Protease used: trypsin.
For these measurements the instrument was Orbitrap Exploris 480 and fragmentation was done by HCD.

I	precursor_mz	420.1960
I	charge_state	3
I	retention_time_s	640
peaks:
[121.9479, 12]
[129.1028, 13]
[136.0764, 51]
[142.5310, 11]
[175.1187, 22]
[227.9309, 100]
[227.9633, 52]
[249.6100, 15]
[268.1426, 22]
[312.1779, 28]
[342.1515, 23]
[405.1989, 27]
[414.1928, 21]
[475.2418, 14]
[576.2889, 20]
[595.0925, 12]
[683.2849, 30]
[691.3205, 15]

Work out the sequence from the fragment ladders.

The precursor ion at m/z 420.1960 carries charge 3+, so its neutral mass is 1257.566 Da.

Reading the y ions from the C-terminus, with water plus a proton (19.018) as the start:
y1 175.1187: +156.1009 = R
y2 312.1779: +137.0592 = H
y3 475.2418: +163.0639 = Y
y4 576.2889: +101.0471 = T
y5 691.3205: +115.0316 = D
Step from the last y ion to MH+: 567.25 = a stretch of undetermined residues

b-ion ladder, read starting at the N-terminus, from a single proton (1.007):
b? 268.1426: +267.1353 = a stretch of undetermined residues
b? 405.1989: +137.0563 = H
b? 683.2849: +278.0860 = a mass that would fit D + Y, or M + M(+15.99)

Given the precursor mass, the b ion at 405.1989 and the y ion at 691.3205 break bonds that are 163.06 apart: Y

These singly charged ions give only part of the sequence: [267.1353]HYDTYHR.

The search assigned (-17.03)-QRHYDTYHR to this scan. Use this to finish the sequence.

Gap 267.1353 -> (-17.03)-QR (267.133)
Total: 1257.564 Da calculated, 1257.566 Da from the precursor.

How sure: very high
Ion assignments: 136.0764 (imm Y), 175.1187 (y1), 268.1426 (b2), 312.1779 (y2), 342.1515 (b5²⁺), 405.1989 (b3), 414.1928 (parent-H2O³⁺), 475.2418 (y3), 576.2889 (y4), 683.2849 (b5), 691.3205 (y5)